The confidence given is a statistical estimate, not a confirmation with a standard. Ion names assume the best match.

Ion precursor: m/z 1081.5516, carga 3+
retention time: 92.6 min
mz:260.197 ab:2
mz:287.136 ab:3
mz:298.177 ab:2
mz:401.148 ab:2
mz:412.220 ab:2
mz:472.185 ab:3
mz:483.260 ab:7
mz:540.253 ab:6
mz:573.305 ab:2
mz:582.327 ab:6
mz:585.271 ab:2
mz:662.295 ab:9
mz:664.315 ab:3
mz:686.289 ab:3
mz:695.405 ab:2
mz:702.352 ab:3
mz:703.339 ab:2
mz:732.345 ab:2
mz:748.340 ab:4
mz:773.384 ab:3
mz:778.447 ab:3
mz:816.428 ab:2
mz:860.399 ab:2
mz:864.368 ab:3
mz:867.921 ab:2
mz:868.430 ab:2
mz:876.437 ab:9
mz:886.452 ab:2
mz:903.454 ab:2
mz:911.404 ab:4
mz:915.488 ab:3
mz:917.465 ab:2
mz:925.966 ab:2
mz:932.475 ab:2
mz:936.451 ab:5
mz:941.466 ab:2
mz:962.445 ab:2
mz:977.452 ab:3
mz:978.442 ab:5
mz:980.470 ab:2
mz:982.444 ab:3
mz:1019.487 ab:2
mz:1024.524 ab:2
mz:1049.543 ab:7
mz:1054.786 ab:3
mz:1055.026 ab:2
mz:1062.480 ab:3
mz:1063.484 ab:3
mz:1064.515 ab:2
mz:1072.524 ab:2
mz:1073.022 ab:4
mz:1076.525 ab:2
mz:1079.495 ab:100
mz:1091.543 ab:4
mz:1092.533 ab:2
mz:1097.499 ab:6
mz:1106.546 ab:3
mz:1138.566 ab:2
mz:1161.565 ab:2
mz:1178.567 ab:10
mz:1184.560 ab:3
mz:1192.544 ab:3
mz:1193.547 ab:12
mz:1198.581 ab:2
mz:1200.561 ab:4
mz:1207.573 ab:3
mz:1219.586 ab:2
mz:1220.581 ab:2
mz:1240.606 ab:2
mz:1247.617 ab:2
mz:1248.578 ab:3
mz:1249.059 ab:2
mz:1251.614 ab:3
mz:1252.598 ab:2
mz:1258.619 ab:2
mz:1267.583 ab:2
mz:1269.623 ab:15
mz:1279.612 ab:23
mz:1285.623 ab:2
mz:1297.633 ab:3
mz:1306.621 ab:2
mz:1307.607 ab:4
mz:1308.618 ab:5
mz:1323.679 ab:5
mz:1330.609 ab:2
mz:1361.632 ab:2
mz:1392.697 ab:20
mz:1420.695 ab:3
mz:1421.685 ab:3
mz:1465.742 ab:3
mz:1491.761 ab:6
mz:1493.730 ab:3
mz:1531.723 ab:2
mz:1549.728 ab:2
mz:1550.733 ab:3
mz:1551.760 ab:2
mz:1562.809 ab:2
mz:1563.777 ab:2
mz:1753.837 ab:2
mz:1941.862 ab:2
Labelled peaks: no ion series assigned
Best hit: unassigned
Neutral mass: 3241.633 Da

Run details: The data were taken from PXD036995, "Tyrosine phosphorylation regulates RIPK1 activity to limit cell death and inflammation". Sample organism: Homo sapiens. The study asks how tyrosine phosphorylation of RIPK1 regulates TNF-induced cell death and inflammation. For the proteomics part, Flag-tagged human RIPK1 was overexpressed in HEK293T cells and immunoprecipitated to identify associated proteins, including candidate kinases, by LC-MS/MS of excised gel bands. Anti-Flag immunoprecipitation of overexpressed Flag-RIPK1 from HEK293T cells, SDS-PAGE, gel band excision, reduction/alkylation, in-gel trypsin digestion; nanoLC (EASY-nLC 1000, C18, 60 min) on Orbitrap Fusion, data-dependent acquisition. Conditions of this sample: strain: HEK293T; material: cells; genotype: overexpression of Flag-tagged human RIPK1; treatment: anti-Flag pull-down of Flag-RIPK1; extract: anti-Flag immunoprecipitate, in-gel tryptic digest. Digestion of the proteins employed trypsin. Setup: Orbitrap Fusion, HCD.